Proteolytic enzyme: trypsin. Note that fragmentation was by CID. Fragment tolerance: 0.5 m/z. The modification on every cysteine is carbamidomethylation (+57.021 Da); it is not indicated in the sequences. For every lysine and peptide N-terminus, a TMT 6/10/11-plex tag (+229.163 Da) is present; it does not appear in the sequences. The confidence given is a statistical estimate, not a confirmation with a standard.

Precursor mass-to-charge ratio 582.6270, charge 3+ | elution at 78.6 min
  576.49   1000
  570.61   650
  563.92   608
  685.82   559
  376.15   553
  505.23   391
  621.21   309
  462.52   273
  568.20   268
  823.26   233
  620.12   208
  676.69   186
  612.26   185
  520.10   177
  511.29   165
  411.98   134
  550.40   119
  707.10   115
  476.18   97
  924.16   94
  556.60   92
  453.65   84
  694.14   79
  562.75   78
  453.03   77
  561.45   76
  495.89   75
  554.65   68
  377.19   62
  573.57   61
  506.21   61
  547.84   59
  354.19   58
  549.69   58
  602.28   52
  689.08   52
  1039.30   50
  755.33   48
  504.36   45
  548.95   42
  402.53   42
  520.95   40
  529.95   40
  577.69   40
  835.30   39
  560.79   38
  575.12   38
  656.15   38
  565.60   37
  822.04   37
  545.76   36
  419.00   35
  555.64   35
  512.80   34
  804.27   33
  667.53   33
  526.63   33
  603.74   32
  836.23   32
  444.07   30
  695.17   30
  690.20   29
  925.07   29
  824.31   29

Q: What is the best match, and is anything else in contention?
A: FVSMETDSDEK, probability 99%

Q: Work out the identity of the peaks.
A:
376.15  y1
505.23  y2
620.12  y3
707.10  y4
526.63  y7^2
476.18  b2
694.14  b4
823.26  b5
924.16  b6
1039.30  b7
520.10  b7^2
563.92  b8^2
621.21  b9^2
685.82  b10^2
511.29  b7-H2O^2
612.26  b9-H2O^2
411.98  b5^2 or y5^2
462.52  b6^2 or y6^2
576.49  precursor-H2O^3
506.21  y2+i
695.17  b4+i
824.31  b5+i
925.07  b6+i

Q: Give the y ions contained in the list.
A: y1, y2, y3, y4 and y7.

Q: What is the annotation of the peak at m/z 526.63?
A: The signal at m/z 526.63 corresponds to y7^2, namely the last 7 residues (ETDSDEK), charge 2+.

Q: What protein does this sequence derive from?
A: Brefeldin A-inhibited guanine nucleotide-exchange protein 3 (Arfgef3, Q3UGY8), residues 81 to 91.